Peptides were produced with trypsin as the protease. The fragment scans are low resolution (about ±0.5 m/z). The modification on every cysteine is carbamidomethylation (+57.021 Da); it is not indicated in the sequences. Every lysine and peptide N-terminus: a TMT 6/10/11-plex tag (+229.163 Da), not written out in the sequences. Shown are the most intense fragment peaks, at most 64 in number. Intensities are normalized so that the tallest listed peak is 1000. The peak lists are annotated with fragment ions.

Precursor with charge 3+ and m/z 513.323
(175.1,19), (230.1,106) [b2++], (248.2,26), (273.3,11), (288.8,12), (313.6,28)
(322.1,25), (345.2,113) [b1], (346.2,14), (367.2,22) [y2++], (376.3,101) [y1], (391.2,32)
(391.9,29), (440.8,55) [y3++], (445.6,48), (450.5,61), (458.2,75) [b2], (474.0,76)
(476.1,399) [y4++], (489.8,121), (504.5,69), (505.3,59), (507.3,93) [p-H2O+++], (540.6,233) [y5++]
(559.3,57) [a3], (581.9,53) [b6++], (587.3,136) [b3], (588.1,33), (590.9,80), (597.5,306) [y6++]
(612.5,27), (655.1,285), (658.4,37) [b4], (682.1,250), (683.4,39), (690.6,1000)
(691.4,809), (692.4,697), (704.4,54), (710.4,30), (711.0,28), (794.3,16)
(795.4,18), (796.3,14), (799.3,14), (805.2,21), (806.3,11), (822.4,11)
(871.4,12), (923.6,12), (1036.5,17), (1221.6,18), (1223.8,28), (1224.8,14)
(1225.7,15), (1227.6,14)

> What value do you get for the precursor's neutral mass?
Applying (m/z − 1.00728) × 3 yields 1536.947 Da.

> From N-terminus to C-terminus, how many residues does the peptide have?
Number of residues: 7.

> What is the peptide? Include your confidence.
DIEAFKK
Certainty: 99%

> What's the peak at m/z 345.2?
The peak at m/z 345.2 comes from b1, that is, the first residue (D), charge 1+.

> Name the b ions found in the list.
b1, b2, b3, b4 and b6.